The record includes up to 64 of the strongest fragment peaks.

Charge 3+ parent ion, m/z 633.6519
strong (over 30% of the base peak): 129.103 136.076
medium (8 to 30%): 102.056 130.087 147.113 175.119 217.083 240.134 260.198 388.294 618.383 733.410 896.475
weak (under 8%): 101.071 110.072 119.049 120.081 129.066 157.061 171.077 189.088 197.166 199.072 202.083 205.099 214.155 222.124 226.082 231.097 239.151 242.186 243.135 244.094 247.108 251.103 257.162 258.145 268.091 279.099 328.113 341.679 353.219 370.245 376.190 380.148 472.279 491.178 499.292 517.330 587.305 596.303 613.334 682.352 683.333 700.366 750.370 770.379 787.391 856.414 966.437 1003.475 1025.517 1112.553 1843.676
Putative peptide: KQIENSSSEYDTEKLK
Match confidence: very strong, 99%
Could also be: none found
Modified residues: none
Elemental formula: C80H131N21O32
Error: +3.7 ppm
Explained intensity: 86%
Backbone bonds with an ion: 14 of 15
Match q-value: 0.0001
Measured neutral mass: 1897.934 Da
Order taken from the database: K1-Q2
Peak annotations:
101.071,Imm-Q
102.056,Imm-E
129.103,y1-H2O
130.087,y1-NH3
136.076,Imm-Y
147.113,y1
189.088,internal-SE-CO
199.072,internal-SE-H2O
202.083,internal-NS
217.083,internal-SE
226.082,internal-EN-H2O
231.097,internal-TE
239.151,b2-H2O
240.134,b2-NH3
242.186,y2-H2O
243.135,internal-IE
244.094,internal-EN
251.103,internal-YD-CO
257.162,b2
258.145,internal-EK
260.198,y2
279.099,internal-YD
341.679,b6-H2O^2+
353.219,b3-NH3
370.245,b3
380.148,internal-SEY
388.294,y3
472.279,internal-TEKL
499.292,b4
517.330,y4
596.303,b5-NH3
613.334,b5
618.383,y5
682.352,b6-H2O
683.333,b6-NH3
700.366,b6
733.410,y6
770.379,b7-NH3
787.391,b7
856.414,b8-H2O
896.475,y7
1003.475,b9
1025.517,y8
1112.553,y9

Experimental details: Sample conditions: organism: Treponema sp. T19; material: cell pellet. The digest was prepared with trypsin. The experiment used Q Exactive as its mass spectrometer.